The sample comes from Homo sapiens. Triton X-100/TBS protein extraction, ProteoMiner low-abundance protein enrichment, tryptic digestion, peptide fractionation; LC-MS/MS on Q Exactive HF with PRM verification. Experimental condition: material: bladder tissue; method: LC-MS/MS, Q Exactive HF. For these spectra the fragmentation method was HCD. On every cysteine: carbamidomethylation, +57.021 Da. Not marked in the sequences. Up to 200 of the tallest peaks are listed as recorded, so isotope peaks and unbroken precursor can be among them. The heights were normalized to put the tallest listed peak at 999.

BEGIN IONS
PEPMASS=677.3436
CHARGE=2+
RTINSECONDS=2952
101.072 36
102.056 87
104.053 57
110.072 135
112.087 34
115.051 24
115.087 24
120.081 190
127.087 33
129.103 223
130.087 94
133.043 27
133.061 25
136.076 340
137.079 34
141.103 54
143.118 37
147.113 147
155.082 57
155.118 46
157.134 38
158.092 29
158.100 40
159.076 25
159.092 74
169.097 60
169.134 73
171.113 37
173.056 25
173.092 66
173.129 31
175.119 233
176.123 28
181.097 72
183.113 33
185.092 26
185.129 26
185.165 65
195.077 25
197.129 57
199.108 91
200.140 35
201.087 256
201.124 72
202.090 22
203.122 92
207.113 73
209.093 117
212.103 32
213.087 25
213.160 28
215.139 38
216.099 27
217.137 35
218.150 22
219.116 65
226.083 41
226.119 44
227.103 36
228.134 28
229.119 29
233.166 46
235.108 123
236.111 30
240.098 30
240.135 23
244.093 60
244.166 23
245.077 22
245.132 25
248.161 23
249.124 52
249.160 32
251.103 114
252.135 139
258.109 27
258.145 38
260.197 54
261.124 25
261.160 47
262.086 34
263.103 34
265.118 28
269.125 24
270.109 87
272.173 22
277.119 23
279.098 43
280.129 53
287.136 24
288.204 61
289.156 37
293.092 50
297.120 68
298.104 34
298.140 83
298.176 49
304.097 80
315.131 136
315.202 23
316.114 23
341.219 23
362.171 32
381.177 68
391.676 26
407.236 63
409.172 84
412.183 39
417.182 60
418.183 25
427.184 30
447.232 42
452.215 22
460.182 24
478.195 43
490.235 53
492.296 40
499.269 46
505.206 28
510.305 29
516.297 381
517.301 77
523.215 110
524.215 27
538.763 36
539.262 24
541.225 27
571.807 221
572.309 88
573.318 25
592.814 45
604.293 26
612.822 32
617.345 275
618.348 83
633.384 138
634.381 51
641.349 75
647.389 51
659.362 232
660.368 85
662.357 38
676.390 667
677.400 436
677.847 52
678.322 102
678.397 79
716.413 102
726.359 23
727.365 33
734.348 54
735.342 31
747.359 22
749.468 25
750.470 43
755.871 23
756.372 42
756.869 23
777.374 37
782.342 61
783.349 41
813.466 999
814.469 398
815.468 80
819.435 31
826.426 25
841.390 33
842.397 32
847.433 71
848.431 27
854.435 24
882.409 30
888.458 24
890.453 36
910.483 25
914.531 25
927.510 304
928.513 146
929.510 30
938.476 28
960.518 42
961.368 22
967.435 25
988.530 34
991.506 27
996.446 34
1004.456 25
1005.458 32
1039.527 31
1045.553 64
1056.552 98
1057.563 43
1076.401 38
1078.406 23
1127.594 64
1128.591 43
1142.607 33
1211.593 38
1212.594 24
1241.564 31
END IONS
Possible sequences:
1. EPAENPVTPMLR, 99%
Mods: none
Formula: C58H96N16O19S
Calculated mass: 1352.6758 Da
Mass error: -2.4 ppm
Backbone bonds with an ion: 10 of 11
From protein: Protein arginine methyltransferase NDUFAF7, mitochondrial (NDUFAF7, Q7L592)
Order taken from the database: P9-M10
Fragment assignments:
ion	m/z
y1	175.119
y2	288.204
y4	516.297
y5	617.345
y6	716.413
y7	813.466
y7^2	407.236
y8	927.510
y9	1056.552
y10	1127.594
y11^2	612.822
b2	227.103
b3	298.140
b4	427.184
b5	541.225
y1-NH3	158.092
y4-NH3	499.269
y8-NH3	910.483
y9-NH3	1039.527
b2-H2O	209.093
b3-H2O	280.129
b4-H2O	409.172
b5-H2O	523.215
a1	102.056
a2	199.108
internal AEN-H2O	297.120
internal PVT	298.176
internal AEN	315.131
internal PAEN	412.183
Imm-M	104.053
Imm-R-NH3	112.087
y1 13C	176.123
y4 13C	517.301
b5-H2O 13C	524.215
y5 13C	618.348
y7 13C	814.469
y7 13C2	815.468
y8 13C	928.513
y8 13C2	929.510
y9 13C	1057.563
y10 13C	1128.591